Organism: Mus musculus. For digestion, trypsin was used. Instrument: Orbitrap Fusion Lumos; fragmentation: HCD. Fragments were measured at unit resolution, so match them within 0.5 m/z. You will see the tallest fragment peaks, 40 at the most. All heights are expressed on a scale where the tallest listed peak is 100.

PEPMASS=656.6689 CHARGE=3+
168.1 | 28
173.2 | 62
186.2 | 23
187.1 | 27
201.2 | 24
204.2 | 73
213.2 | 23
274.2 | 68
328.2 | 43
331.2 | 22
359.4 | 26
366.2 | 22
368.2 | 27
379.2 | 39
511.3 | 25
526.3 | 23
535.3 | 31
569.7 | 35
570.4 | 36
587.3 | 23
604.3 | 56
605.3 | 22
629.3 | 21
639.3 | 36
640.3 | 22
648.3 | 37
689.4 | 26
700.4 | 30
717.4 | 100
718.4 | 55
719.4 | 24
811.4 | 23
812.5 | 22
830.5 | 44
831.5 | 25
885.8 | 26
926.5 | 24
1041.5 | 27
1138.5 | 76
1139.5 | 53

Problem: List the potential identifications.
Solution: QLHPQLLPDDYLDCLGK, probability 99%

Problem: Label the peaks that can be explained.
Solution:
y2: 204.2
y5: 535.3
y6: 648.3
y7: 811.4
y8: 926.5
y9: 1041.5
y10: 1138.5
y10^2: 569.7
b3: 379.2
b5: 604.3
b6^2: 359.4
b7: 830.5
y2-18: 186.2
y2-17: 187.1
b5-17: 587.3
b6-17: 700.4
a6: 689.4
b6 or b12^2: 717.4
b5 iso1: 605.3
b7 iso1: 831.5
y10 iso1: 1139.5

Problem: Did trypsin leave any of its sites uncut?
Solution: Zero.